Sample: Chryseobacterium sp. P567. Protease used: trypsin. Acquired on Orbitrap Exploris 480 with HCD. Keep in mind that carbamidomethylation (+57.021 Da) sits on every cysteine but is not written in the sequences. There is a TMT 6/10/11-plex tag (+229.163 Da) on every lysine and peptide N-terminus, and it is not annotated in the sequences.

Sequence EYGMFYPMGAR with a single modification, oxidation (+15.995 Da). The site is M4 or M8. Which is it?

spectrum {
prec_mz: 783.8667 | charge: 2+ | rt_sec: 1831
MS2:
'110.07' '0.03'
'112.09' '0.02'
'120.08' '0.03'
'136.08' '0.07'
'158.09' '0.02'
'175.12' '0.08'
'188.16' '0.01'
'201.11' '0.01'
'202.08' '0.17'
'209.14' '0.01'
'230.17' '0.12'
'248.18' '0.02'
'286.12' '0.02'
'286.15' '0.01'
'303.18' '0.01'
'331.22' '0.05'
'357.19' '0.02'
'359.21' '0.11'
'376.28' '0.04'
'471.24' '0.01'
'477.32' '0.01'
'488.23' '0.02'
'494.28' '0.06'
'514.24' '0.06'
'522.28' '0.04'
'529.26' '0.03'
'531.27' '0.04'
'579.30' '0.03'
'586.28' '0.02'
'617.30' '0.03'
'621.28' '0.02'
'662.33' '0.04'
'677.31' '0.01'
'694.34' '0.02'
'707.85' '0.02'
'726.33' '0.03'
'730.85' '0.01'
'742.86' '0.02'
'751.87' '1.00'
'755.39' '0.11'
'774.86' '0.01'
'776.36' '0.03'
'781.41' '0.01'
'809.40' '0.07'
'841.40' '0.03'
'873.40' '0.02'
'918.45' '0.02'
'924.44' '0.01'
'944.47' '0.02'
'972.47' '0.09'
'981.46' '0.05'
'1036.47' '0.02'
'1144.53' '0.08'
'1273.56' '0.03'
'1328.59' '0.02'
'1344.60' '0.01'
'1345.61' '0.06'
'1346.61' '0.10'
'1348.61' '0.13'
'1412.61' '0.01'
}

Evidence: y5 at 531.27, b4 at 726.33 and y7 at 841.40. Fits M4. Does not fit M8. The modified site is M4, giving EYGM[Oxidation]FYPMGAR.

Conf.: 99%
Annotated peaks: 112.09: immonium R-NH3; 120.08: immonium F; 136.08: immonium Y; 158.09: y1-NH3; 175.12: y1; 230.17: cleaved tag; 286.12: internal-PMG; 286.15: y3-NH3; 303.18: y3; 331.22: a1; 359.21: b1; 494.28: a2; 514.24: y5-NH3; 522.28: b2; 531.27: y5; 579.30: b3; 662.33: b4-CH4SO; 677.31: y6-NH3; 694.34: y6; 726.33: b4; 751.87: precursor-CH4SO^2; 774.86: precursor-H2O^2; 809.40: b5-CH4SO; 841.40: y7; 873.40: b5; 924.44: y8-CH4SO; 972.47: b6-CH4SO; 981.46: y9-CH4SO; 1036.47: b6; 1144.53: y10-CH4SO